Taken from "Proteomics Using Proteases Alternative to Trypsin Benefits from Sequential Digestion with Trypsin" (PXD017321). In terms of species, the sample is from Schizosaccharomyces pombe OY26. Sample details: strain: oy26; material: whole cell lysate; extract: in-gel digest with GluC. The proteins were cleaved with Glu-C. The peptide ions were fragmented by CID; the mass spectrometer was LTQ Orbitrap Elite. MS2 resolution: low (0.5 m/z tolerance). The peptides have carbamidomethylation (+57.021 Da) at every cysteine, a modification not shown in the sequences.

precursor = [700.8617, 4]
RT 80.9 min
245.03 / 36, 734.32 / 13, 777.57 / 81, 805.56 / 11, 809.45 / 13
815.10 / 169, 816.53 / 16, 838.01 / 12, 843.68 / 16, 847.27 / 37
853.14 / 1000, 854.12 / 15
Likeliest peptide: RVQVASSSSILHIPHSLSGEDQINPE
Est. probability: 0.60
Competing matches: something else (prob. 0.40)
Precursor neutral mass: 2799.418 Da
Peak assignments: 853.14 [b24+++], 815.10 [b23+++], 245.03 [y2]